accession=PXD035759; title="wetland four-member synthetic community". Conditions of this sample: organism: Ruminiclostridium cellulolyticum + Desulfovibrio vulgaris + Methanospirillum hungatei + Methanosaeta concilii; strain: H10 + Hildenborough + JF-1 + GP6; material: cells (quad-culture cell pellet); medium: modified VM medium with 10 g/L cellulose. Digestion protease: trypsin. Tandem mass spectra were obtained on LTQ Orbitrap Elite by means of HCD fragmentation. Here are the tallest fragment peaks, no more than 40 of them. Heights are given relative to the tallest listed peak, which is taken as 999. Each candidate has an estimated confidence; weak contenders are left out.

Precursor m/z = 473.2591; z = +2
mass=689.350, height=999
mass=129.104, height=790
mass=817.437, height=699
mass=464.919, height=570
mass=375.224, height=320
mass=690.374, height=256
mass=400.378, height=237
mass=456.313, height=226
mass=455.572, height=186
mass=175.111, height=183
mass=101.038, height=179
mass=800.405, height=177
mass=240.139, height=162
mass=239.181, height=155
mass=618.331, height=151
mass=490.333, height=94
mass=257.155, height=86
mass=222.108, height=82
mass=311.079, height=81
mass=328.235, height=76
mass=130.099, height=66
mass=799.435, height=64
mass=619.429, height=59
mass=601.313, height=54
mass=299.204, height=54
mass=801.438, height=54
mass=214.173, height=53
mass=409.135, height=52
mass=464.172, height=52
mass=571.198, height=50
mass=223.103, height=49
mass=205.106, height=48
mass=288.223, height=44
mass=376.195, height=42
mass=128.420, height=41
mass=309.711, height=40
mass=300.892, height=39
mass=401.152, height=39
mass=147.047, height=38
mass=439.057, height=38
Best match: KQAQDSIR (confidence 0.99)
Calculated monoisotopic mass: 944.5039 Da
Precursor mass error: -0.3 ppm
Bonds covered: 5 of 7
Source protein: Small ribosomal subunit protein uS2 (rpsB, B8I6D2)
Position in protein: 74-81
Stretches of unproven order: Q4-D5, S6-I7
Assignments: 175.111 [y1]; 240.139 [b2-NH3]; 257.155 [b2]; 375.224 [y3]; 601.313 [y5-NH3]; 618.331 [y5]; 689.350 [y6]; 799.435 [y7-H2O]; 800.405 [y7-NH3]; 817.437 [y7]